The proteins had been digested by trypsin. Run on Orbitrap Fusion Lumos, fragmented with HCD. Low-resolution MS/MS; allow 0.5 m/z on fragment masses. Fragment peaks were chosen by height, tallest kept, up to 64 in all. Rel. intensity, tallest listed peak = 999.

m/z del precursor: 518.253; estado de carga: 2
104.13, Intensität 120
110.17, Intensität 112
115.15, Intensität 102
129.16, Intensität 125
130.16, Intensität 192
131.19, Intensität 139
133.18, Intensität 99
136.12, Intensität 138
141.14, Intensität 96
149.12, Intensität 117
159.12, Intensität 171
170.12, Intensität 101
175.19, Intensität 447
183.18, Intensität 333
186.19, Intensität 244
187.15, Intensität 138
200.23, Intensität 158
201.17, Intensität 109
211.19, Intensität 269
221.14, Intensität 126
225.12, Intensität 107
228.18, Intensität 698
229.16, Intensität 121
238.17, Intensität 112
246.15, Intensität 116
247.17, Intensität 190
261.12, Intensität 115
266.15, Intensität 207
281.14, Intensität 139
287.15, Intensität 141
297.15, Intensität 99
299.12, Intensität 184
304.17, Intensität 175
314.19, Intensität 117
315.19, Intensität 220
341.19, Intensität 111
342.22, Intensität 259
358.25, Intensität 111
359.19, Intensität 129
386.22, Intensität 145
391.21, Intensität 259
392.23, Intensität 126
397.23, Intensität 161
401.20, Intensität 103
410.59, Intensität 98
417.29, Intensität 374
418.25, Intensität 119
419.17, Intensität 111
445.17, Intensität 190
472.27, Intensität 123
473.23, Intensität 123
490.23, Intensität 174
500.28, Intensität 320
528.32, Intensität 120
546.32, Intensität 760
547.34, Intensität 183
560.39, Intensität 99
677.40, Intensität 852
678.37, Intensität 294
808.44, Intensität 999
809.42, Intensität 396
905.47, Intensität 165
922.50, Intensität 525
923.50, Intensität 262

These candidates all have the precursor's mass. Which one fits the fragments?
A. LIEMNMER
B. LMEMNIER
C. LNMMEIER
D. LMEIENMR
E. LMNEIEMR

C, LNMMEIER. Matching the b and y ions to the spectrum gives 4 for A, 5 for B, 10 for C, 2 for D and 4 for E.

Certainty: very strong
Fragment assignments: immonium M = 104.13 | y1+ = 175.19 | a2+ = 200.23 | b2-NH3+ = 211.19 | b2+ = 228.18 | y2-NH3+ = 287.15 | y2+ = 304.17 | b3-H2O+ = 341.19 | b3-NH3+ = 342.22 | b3+ = 359.19 | y3+ = 417.29 | y3+ isotope = 418.25 | b4-H2O+ = 472.27 | b4-NH3+ = 473.23 | b4+ = 490.23 | y4-H2O+ = 528.32 | y4+ = 546.32 | y4+ isotope = 547.34 | y5+ = 677.40 | y5+ isotope = 678.37 | y6+ = 808.44 | y6+ isotope = 809.42 | y7-NH3+ = 905.47 | y7+ = 922.50 | y7+ isotope = 923.50